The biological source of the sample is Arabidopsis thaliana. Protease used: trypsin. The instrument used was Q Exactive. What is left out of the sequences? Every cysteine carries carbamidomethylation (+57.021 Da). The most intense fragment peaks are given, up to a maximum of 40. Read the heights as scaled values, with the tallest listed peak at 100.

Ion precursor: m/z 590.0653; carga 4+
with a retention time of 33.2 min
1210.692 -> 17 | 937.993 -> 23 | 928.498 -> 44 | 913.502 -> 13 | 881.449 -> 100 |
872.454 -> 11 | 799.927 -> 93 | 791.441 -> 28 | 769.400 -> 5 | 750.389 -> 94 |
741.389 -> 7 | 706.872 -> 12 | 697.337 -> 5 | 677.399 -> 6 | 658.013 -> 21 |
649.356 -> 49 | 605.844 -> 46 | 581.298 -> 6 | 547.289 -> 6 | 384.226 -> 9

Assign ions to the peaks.
677.40 [y5], 791.44 [y6], 928.50 [y7], 1210.69 [y10], 605.84 [y10(2+)], 649.36 [y11(2+)], 706.87 [y12(2+)], 750.39 [y13(2+)], 799.93 [y14(2+)], 881.45 [y15(2+)], 937.99 [y16(2+)], 658.01 [y17(3+)], 872.45 [y15-H2O(2+)], 741.39 [b8-H2O]

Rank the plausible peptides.
AISGGPLYVSDSPGKHNFELLR - 0.99

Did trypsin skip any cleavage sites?
missed=1; after K15.

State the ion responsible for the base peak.
m/z 881.449 is identified as y15(2+), representing the last 15 residues (YVSDSPGKHNFELLR), charge 2+.